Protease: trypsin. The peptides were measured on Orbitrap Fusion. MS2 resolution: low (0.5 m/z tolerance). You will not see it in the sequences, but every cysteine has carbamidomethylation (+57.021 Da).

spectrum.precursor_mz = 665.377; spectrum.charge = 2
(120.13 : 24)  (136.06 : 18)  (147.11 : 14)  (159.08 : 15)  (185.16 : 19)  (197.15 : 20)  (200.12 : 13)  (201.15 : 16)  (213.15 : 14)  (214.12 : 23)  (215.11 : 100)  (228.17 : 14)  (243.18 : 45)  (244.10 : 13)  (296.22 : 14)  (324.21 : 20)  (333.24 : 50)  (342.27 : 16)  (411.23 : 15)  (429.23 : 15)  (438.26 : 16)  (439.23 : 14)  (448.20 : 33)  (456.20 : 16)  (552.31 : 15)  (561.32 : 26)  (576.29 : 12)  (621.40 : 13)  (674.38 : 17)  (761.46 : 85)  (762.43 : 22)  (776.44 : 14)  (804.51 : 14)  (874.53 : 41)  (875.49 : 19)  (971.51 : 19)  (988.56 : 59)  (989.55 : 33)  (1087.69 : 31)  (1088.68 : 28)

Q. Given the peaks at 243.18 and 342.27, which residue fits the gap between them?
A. The two peaks differ by 99.09; this matches valine (V), residue mass 99.07.

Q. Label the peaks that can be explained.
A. y1 = 147.11; y2 = 333.24; y3 = 448.20; y4 = 561.32; y5 = 674.38; y6 = 761.46; y7 = 874.53; y8 = 988.56; y9 = 1087.69; b2 = 243.18; b3 = 342.27; b4 = 456.20; y8-17 = 971.51; b3-18 = 324.21; b4-18 = 438.26; b5-17 = 552.31; a2 = 215.11; Imm-W = 159.08; y6 iso1 = 762.43; y7 iso1 = 875.49; y8 iso1 = 989.55

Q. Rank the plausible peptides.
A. ELVNLSILDWK (very strong)

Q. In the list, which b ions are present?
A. b2, b3 and b4.

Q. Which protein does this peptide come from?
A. Uncharacterized protein (Nmar_0197, A9A1X2), residues 49 to 59.

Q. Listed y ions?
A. y1, y2, y3, y4, y5, y6, y7, y8 and y9.

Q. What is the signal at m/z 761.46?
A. Identity of m/z 761.46: y6 - the last 6 residues (SILDWK), charge 1+.